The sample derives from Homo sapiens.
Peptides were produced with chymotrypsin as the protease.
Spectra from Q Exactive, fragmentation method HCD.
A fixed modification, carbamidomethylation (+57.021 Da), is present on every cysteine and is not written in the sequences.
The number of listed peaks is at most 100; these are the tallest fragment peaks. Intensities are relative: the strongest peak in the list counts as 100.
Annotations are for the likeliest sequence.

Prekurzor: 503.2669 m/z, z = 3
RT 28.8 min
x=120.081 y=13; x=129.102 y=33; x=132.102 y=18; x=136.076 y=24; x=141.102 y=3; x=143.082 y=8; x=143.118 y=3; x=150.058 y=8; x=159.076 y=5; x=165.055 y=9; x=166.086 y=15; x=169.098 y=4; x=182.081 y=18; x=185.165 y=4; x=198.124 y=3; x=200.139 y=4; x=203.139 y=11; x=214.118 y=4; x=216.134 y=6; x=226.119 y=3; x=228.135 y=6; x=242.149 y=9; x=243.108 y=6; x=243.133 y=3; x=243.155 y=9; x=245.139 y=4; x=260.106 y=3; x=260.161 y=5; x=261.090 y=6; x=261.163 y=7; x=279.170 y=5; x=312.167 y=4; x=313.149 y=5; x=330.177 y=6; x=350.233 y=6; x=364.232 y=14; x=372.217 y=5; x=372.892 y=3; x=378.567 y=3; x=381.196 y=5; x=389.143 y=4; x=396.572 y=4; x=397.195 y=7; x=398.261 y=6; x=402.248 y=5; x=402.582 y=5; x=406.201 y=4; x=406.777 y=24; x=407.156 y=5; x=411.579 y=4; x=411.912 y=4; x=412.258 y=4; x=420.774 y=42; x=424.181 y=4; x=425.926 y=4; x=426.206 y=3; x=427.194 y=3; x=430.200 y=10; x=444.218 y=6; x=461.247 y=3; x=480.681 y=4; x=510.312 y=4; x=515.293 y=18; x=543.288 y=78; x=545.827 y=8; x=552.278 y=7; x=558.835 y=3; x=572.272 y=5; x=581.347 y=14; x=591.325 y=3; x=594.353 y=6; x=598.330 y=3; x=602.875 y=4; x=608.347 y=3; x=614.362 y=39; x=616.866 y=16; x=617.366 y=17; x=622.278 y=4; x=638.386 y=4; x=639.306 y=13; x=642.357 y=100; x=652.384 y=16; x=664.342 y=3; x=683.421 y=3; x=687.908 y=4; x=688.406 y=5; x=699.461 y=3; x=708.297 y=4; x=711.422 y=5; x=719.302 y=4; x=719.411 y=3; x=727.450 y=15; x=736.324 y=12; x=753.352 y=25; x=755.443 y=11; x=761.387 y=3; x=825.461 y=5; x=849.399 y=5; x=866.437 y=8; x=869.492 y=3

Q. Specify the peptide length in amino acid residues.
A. It has 13 residues.

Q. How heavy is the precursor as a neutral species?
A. From (m/z − 1.00728) × 3 we get 1506.779 Da.

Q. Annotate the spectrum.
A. 136.076 is Imm-Y; 182.081 is y1; 312.167 is internal NSK-H2O; 330.177 is internal NSK; 407.156 is y3-NH3; 424.181 is y3; 430.200 is b4; 444.218 is internal NSKN; 515.293 is a5; 543.288 is b5; 552.278 is y4; 614.362 is a6; 622.278 is y5-NH3; 639.306 is y5; 642.357 is b6; 727.450 is a7; 736.324 is y6-NH3; 753.352 is y6; 755.443 is b7; 866.437 is y7; 869.492 is b8

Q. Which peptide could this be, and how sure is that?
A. REGSLVINSKNQY
Match confidence: 99%
Could also be: none close

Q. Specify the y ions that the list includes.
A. y1, y3, y4, y5, y6 and y7.

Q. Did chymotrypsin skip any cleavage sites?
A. missed=1; after L5.

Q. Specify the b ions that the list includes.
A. b4, b5, b6, b7 and b8.

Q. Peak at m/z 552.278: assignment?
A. The identity of the m/z 552.278 peak is y4: the last 4 residues (KNQY), charge 1+.